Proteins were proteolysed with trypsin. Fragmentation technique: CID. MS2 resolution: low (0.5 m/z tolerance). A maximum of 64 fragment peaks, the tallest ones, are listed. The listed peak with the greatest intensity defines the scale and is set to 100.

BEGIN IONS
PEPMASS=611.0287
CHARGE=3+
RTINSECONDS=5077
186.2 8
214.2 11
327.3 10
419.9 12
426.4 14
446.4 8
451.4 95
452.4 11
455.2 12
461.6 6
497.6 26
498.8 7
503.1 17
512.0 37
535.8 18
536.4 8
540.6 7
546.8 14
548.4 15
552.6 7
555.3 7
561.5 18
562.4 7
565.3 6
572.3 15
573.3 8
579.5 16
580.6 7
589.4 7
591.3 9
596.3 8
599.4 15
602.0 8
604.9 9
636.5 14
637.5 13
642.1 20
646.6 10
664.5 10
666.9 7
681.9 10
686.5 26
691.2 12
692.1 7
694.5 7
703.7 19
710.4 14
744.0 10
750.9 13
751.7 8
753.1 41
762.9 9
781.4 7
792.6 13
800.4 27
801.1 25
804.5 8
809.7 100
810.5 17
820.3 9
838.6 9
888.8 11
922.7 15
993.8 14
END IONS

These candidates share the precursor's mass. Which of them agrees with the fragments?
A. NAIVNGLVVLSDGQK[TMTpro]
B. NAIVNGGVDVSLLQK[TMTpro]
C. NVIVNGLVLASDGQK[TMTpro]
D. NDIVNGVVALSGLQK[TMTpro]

Candidate C. b and y ions that find a matching peak: 11 for A, 6 for B, 20 for C and 4 for D.

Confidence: 0.99
Marked peaks:
y1 451.4
y2 579.5
y3 636.5
y5 838.6
y5²⁺ 419.9
y7²⁺ 512.0
y10²⁺ 646.6
y11²⁺ 703.7
y12²⁺ 753.1
b2 214.2
b3 327.3
b4 426.4
b9 922.7
b10 993.8
b10²⁺ 497.6
b14²⁺ 691.2
y8-H2O²⁺ 552.6
y11-H2O²⁺ 694.5
b12-H2O²⁺ 589.4
a2 186.2
y8²⁺ or y2-H2O 561.5
y13²⁺ or b8 809.7
y1+i 452.4
y2+i 580.6